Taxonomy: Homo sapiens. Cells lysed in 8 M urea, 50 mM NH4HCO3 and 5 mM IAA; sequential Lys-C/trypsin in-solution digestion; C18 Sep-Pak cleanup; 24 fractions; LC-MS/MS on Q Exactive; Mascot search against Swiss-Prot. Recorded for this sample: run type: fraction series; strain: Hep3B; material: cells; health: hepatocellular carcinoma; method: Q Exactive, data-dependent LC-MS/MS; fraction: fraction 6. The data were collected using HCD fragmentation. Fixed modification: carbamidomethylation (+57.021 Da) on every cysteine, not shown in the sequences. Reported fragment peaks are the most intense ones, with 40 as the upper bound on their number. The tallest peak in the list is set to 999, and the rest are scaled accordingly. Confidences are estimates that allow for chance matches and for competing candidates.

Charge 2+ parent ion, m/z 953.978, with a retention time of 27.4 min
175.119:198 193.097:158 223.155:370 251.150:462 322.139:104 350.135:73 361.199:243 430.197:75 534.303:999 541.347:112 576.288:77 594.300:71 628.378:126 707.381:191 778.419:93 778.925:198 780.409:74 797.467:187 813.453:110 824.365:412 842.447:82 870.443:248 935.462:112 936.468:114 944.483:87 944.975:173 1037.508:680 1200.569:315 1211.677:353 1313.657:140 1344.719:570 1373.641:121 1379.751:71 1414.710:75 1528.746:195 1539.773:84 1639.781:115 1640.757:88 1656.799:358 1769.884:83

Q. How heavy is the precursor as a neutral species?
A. 1905.941 Da, where the mass equals 2 times (m/z − 1.00728).

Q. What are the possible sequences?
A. HLQNTLYPQYDPVYR
Reliability: 0.99

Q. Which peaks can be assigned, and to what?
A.
m/z 175.12: y1
m/z 223.16: a2
m/z 251.15: b2
m/z 361.20: b3-H2O
m/z 534.30: y4
m/z 576.29: b5-H2O
m/z 594.30: b5
m/z 707.38: b6
m/z 842.45: a7
m/z 870.44: b7
m/z 944.98: parent-H2O++
m/z 1037.51: y8
m/z 1200.57: y9
m/z 1313.66: y10
m/z 1373.64: b11
m/z 1414.71: y11
m/z 1528.75: y12
m/z 1639.78: y13-NH3
m/z 1656.80: y13
m/z 1769.88: y14

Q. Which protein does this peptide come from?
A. Nipped-B-like protein (NIPBL, Q6KC79), residues 1343 to 1357.

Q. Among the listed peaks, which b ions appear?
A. b2, b5, b6, b7 and b11.